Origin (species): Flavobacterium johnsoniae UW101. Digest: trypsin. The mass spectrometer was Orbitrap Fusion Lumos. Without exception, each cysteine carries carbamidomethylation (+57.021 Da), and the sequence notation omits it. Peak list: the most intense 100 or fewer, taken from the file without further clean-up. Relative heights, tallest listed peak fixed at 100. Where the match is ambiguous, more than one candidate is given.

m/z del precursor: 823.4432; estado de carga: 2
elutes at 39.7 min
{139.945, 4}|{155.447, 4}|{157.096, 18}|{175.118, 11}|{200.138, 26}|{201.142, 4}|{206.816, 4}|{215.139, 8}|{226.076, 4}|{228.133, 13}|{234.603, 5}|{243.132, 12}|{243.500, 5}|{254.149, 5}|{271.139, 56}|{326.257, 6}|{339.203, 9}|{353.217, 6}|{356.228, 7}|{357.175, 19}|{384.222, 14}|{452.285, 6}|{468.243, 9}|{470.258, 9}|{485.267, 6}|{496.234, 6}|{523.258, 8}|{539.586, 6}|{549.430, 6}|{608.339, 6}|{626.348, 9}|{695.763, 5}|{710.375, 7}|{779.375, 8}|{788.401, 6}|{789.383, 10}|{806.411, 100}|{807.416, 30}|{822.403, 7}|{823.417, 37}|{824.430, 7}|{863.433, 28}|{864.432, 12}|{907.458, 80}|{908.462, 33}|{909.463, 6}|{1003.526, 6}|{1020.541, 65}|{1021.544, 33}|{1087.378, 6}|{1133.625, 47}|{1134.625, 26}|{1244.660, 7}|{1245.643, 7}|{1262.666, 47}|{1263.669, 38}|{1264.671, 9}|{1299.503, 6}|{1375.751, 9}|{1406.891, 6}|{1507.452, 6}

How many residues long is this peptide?
Length: 15 residues.

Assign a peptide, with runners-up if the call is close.
GVNIELITPSVSNFR (99%)

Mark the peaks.
175.12 y1
523.26 y4
806.41 y7
907.46 y8
1020.54 y9
1133.63 y10
1262.67 y11
1375.75 y12
157.10 b2
271.14 b3
384.22 b4
626.35 b6
788.40 y7-H2O
789.38 y7-NH3
1244.66 y11-H2O
1245.64 y11-NH3
496.23 b5-NH3
608.34 b6-H2O
356.23 a4
200.14 int. NI-CO
215.14 int. IT
228.13 int. NI
243.13 int. IE
357.18 int. NIE
470.26 int. NIEL
201.14 int. NI-CO isotope
807.42 y7 isotope
908.46 y8 isotope
909.46 y8 2nd isotope
1021.54 y9 isotope
1134.63 y10 isotope
1263.67 y11 isotope
1264.67 y11 2nd isotope

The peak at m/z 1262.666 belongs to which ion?
Ion: y11. m/z: 1262.666. Corresponds to the last 11 residues (ELITPSVSNFR), charge 1+.